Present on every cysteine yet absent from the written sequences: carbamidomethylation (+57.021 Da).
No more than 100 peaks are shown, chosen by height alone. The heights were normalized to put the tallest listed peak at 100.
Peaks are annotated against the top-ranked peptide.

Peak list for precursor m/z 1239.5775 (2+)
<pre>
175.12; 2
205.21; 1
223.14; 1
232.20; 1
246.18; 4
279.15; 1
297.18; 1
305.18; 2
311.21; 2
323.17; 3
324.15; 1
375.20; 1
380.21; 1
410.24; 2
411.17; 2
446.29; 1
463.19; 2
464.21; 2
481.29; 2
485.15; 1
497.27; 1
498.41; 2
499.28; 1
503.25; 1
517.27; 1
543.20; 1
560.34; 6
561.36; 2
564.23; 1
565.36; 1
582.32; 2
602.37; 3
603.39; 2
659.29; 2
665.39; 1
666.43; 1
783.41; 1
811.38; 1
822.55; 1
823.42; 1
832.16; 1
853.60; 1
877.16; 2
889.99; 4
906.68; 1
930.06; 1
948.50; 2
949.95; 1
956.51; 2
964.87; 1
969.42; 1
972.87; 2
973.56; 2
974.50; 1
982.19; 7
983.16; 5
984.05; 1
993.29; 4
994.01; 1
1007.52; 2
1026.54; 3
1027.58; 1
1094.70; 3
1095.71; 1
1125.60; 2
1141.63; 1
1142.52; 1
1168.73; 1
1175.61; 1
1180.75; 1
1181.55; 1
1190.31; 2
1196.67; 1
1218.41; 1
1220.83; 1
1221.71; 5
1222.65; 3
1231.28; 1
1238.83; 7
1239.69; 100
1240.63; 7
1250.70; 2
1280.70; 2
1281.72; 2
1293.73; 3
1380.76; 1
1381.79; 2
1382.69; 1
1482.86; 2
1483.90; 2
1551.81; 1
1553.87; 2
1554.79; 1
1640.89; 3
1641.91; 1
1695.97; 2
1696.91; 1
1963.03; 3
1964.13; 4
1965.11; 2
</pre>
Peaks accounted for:
| m/z | ion |
|---|---|
| 175.12 | y1 |
| 232.20 | y2 |
| 969.42 | y8 |
| 1026.54 | y9 |
| 1125.60 | y10 |
| 1196.67 | y11 |
| 1293.73 | y12 |
| 1380.76 | y13 |
| 1551.81 | y16 |
| 1190.31 | y25++ |
| 822.55 | b9-H2O |
| 956.51 | a11 |
| 1027.58 | y9 iso1 |
Sequence: VYSTSSSAGSGGGSPAVGSVCYAR[Deamidated]GR (possible)
Observed mass: 2477.140 Da

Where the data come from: The sample was obtained from Trypanosoma brucei. Sample conditions: strain: procyclic form 29-13; material: mitochondrial extract; extract: streptavidin pulldown of biotinylated proteins; genotype: RESC8-TurboID, RESC14 RNAi. The digestion used trypsin. Fragmentation by HCD; spectra measured on Orbitrap Fusion Lumos. The fragment scans are low resolution (about ±0.5 m/z).